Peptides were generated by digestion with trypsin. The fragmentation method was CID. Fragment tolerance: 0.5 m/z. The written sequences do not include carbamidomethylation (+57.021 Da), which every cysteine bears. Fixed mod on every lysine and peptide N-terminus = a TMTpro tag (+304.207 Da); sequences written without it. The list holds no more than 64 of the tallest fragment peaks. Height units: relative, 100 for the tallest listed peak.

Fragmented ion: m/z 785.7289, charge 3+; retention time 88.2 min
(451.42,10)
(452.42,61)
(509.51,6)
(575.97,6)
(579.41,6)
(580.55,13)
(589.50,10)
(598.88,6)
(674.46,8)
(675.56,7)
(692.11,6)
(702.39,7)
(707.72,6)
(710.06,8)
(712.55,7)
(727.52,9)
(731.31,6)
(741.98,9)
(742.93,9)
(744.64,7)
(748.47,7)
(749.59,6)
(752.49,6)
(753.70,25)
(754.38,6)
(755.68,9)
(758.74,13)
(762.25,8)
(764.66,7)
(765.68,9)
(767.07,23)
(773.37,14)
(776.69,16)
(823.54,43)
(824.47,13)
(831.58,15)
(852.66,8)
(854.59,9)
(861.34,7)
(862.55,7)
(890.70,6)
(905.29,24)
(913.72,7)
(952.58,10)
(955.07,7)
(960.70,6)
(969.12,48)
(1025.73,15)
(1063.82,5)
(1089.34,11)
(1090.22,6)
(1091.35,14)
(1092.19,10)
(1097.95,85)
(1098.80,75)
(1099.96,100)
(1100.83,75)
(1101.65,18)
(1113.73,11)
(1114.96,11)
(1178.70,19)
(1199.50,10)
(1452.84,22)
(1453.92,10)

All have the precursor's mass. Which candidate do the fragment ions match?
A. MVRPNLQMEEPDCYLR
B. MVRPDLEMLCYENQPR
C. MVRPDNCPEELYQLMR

MVRPDNCPEELYQLMR, listed as C. b and y ions matched to peaks: 9 for A, 4 for B and 15 for C.

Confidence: 99%
Peaks accounted for: 452.42 = b5^2+; 969.12 = b13^2+; 823.54 = y6; 905.29 = b12^2+; 767.07 = b10^2+; 1452.84 = y11; 1178.70 = y9; 1025.73 = b14^2+; 1091.35 = b15^2+; 824.47 = y6 iso1; 1453.92 = y11 iso1; 952.58 = y7; 589.50 = b7^2+; 674.46 = b3-NH3; 702.39 = b9^2+; 509.51 = b6^2+